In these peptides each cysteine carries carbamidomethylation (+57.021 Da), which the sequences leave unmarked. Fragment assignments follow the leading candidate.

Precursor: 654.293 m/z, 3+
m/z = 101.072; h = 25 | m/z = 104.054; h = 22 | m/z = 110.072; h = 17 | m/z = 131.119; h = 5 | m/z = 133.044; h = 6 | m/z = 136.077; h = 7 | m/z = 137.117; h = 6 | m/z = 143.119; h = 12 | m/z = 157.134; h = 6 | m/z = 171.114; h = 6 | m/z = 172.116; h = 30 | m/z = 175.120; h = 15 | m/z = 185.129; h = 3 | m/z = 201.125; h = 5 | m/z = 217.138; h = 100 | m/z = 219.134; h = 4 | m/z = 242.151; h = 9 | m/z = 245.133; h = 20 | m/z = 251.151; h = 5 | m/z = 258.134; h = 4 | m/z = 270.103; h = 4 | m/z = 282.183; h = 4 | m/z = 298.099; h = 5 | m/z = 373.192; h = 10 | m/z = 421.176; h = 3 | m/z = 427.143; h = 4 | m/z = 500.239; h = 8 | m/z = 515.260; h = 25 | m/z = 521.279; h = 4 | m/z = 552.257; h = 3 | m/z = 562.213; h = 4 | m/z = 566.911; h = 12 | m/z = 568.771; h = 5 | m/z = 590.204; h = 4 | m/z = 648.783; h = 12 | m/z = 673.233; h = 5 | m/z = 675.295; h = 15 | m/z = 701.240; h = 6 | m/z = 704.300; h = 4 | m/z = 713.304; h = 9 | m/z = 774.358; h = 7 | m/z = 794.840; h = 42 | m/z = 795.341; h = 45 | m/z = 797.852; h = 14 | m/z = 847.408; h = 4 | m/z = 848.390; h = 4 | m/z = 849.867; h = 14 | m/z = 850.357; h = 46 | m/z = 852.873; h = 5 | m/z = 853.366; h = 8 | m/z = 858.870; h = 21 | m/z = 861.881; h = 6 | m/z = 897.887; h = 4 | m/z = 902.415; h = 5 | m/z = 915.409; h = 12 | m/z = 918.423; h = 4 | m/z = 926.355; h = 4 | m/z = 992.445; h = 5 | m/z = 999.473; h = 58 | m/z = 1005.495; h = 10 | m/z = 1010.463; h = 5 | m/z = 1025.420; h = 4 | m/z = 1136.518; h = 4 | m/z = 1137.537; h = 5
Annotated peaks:
175.120 y1 +R
515.260 y5
258.134 y5++
675.295 y6 +C
774.358 y7 +V
902.415 y8 +Q
999.473 y9 +P
500.239 y9++
568.771 y10++ +H
648.783 y11++ +C
713.304 y12++ +E
794.840 y13++ +Y
858.870 y14++ +Q
915.409 y15++ +L
245.133 b2 +ML
373.192 b3 +Q
704.300 y12-H2O++
849.867 y14-H2O++
850.357 y14-NH3++
217.138 a2
242.151 int. LQ
270.103 int. CH-CO
298.099 int. CH
421.176 int. QYE
427.143 int. ECH
590.204 int. YECH
101.072 Imm-Q
104.054 Imm-M
110.072 Imm-H
133.044 Imm-C(cam)
136.077 Imm-Y
795.341 y13++ isotope
Potential peptides:
  MLQYECHPQVCPAGDR | high, 99%
Modified residues: only the fixed ones
Formula: C81H125N25O26S3
Intensity explained: 74%
From protein: Histone-lysine N-methyltransferase NSD3 (NSD3, Q9BZ95)
Residues: 1118-1133
Protein's organism: Homo sapiens
Residues whose order the peaks leave open: P12-D15

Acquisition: The origin of the sample is Homo sapiens. Sample conditions: extract: whole proteome; method: triplex SILAC (light/medium/heavy), basic reversed-phase fractionation, Q Exactive; silac mix: light DMSO, medium lenalidomide 1 uM, heavy lenalidomide 10 uM; fraction: 23. Proteins were proteolysed with trypsin. The method of fragmentation was HCD.